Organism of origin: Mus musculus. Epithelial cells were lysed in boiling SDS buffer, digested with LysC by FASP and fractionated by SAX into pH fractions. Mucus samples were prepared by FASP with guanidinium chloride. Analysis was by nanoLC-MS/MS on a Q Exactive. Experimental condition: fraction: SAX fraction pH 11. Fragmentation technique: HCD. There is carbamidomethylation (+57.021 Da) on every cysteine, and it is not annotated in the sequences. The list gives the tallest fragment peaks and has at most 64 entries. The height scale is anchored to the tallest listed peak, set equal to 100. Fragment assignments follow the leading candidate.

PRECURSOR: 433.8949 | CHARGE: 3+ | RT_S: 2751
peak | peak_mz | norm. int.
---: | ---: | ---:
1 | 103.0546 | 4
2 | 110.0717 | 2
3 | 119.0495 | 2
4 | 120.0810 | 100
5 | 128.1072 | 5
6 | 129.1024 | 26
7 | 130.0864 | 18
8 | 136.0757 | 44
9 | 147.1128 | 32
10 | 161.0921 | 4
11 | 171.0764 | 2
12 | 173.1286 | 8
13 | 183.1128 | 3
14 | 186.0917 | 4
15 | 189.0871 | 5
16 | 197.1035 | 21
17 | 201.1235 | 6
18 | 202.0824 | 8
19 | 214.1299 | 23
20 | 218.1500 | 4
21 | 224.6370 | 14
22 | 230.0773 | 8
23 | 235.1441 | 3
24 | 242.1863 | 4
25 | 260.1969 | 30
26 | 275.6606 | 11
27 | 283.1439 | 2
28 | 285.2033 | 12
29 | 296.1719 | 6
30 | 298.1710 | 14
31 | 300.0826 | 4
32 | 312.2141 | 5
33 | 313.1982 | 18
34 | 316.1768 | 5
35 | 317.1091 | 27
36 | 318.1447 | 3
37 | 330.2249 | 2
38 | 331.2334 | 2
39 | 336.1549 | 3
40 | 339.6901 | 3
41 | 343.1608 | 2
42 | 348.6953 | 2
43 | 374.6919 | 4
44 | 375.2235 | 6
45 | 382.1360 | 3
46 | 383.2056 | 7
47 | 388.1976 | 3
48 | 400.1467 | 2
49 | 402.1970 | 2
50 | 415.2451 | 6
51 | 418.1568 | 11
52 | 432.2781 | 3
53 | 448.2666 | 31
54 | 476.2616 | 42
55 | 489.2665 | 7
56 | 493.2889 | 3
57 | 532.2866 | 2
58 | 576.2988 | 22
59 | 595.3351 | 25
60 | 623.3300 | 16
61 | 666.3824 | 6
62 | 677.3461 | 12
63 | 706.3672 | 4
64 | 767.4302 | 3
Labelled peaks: 147.1128 y1+ +K, 260.1969 y2+ +I, 375.2235 y3+ +D, 489.2665 y4+ +N, 576.2988 y5+ +S, 677.3461 y6+ +T, 214.1299 b2+ +GR, 313.1982 b3+ +V, 476.2616 b4+ +Y, 623.3300 b5+ +F, 129.1024 y1-H2O+, 130.0864 y1-NH3+, 242.1863 y2-H2O+, 197.1035 b2-NH3+, 296.1719 b3-NH3+, 706.3672 b6-H2O+, 285.2033 a3+, 448.2666 a4+, 595.3351 a5+, 161.0921 internal-TS-CO, 171.0764 internal-TS-H2O, 189.0871 internal-TS, 202.0824 internal-SN, 230.0773 internal-ND, 317.1091 internal-SND, 318.1447 internal-FTS-H2O, 336.1549 internal-FTS, 343.1608 internal-NDI, 418.1568 internal-TSND, 120.0810 immonium F, 136.0757 immonium Y
Top candidate: GRVYFTSNDIK
Estimated probability: 99%
PTMs: none
Elemental formula: C58H90N16O18
Calculated monoisotopic mass: 1298.6619 Da
Share of listed intensity explained: 79%
Bond coverage: 9 of 10
Protein's organism: Mus musculus
Order not shown by the fragments: G1-R2